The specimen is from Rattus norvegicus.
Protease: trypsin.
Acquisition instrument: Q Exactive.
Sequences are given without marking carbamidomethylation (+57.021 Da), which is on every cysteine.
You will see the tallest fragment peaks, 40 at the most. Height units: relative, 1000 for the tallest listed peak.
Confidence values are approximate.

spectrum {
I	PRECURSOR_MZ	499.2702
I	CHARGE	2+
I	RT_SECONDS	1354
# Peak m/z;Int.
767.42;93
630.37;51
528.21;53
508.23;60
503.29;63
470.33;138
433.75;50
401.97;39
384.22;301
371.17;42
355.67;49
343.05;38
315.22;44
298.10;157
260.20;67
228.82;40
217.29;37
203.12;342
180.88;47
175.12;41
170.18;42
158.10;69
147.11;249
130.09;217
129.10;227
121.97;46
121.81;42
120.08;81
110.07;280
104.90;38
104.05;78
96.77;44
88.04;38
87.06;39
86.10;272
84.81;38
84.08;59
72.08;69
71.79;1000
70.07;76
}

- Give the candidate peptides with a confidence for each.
  #1 MVHCPILK: 99%

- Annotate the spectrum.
  203.12 -> a2; 384.22 -> y6++; 110.07 -> H immonium; 86.10 -> L/I immonium; 147.11 -> y1; 129.10 -> y1-H2O; 130.09 -> y1-NH3; 298.10 -> internal-HC; 470.33 -> y4; 767.42 -> y6; 104.05 -> M immonium; 70.07 -> P immonium; 72.08 -> V immonium; 260.20 -> y2; 508.23 -> internal-HCPI; 84.08 -> K-NH3 immonium; 528.21 -> b4; 630.37 -> y5; 433.75 -> y7++; 371.17 -> internal-CPI

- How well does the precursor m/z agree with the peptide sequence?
  Calculated m/z: 499.2697; error: +1.0 ppm.

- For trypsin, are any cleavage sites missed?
  None.